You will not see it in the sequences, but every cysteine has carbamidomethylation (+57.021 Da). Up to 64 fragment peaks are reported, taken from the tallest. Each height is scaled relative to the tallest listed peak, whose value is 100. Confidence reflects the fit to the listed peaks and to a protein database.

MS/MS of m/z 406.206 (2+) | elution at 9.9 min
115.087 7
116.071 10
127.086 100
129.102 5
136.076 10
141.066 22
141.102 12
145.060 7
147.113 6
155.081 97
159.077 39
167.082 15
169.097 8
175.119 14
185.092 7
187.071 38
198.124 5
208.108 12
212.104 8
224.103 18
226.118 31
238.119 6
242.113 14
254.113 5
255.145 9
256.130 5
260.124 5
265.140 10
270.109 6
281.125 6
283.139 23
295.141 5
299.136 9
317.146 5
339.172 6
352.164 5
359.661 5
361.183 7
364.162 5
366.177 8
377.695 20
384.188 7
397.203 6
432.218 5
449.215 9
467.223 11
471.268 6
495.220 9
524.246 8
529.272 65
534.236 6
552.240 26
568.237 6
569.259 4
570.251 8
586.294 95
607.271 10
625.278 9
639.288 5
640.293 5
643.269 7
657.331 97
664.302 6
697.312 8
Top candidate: GPAGPAGER, 0.99
Modifications: none
Molecular formula: C33H54N12O12
Intensity explained: 66%
Protein: Collagen alpha-1(I) chain (Col1a1, P02454)
Location: 612-620
Organism: Rattus norvegicus
Precursor neutral mass: 810.397 Da
Interpreted peaks:
mz,ion
127.086,a2
141.102,internal PA-CO
155.081,b2
159.077,internal GE-CO
169.097,internal PA
175.119,y1
187.071,internal GE
198.124,a3
208.108,b3-H2O
226.118,b3
255.145,a4
265.140,y5^2
283.139,b4
361.183,y3
377.695,y8^2
397.203,precursor-H2O^2
432.218,y4
529.272,y5
586.294,y6
657.331,y7

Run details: The sample comes from Rattus norvegicus. Digestion was done with trypsin. Instrument: Orbitrap Fusion, HCD.